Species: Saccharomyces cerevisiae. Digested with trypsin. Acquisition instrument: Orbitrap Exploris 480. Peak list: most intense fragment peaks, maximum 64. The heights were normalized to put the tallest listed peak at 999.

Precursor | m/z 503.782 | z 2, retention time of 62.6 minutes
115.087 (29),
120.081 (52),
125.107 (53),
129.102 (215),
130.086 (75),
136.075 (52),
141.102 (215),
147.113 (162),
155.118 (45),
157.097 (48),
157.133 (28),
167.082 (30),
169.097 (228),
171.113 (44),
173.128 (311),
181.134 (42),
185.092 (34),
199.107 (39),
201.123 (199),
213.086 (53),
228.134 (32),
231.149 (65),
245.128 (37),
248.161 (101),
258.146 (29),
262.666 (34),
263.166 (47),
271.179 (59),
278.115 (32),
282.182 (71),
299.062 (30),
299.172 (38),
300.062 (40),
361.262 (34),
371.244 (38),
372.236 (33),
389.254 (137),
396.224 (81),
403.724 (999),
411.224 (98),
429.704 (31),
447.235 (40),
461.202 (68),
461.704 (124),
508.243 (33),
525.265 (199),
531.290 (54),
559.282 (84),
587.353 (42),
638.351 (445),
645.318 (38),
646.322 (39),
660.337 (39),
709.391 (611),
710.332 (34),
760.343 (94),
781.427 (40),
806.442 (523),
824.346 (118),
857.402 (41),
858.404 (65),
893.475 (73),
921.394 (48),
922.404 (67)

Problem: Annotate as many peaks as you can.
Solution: 147.113 = y1 +K, 248.161 = y2 +T, 411.224 = y3 +Y, 525.265 = y4 +N, 638.351 = y5 +I, 709.391 = y6 +A, 806.442 = y7 +P, 403.724 = y7^2, 893.475 = y8 +S, 447.235 = y8^2, 201.123 = b2 +LS, 129.102 = y1-H2O, 130.086 = y1-NH3, 508.243 = y4-NH3, 173.128 = a2, 141.102 = int. PA-CO, 157.097 = int. SP-CO, 167.082 = int. SP-H2O, 169.097 = int. PA, 185.092 = int. SP, 228.134 = int. IN, 278.115 = int. NY, 282.182 = int. PAI, 299.172 = int. AIN, 396.224 = int. PAIN, 660.337 = int. PAINYT, 136.075 = imm. Y

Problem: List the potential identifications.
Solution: LSPAINYTK (secure, 99%)

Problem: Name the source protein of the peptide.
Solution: Cytochrome b-c1 complex subunit 2, mitochondrial (QCR2, P07257), residues 314 to 322.

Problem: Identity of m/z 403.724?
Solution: The peak at m/z 403.724 is assigned to y7^2, which represents the last 7 residues (PAINYTK), charge 2+.